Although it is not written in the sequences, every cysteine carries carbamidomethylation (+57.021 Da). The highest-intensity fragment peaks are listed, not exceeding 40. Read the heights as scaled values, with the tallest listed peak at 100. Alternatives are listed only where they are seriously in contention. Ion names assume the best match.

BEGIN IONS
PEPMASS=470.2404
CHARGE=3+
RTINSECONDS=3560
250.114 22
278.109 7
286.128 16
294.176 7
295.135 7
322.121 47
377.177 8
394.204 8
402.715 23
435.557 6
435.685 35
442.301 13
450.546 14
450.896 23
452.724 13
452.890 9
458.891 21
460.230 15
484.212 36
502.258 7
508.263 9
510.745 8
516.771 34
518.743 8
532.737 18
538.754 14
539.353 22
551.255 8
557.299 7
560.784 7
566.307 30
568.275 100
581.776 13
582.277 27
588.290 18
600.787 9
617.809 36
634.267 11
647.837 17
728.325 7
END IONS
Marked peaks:
442.301 y4
539.353 y5 +P
460.230 y8(2+) +D[Cation:Ca]IN
516.771 y9(2+) +L
566.307 y10(2+) +V
647.837 y11(2+) +Y
377.177 b3 +NYV
508.263 y9-NH3(2+)
557.299 y10-H2O(2+)
250.114 a2
Peptide call: NYVLDINPPVVK and a calcium ion in place of two protons (+37.947 Da), position not fixed by the fragments (0.90)
Source protein: Tail fibre protein (gp40, A9J7D0); Observed mass: 1407.699 Da

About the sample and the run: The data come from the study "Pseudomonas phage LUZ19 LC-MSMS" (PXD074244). The sample was sourced from Pseudomonas phage LUZ19. Protease for the digest: trypsin. The data come from impact II.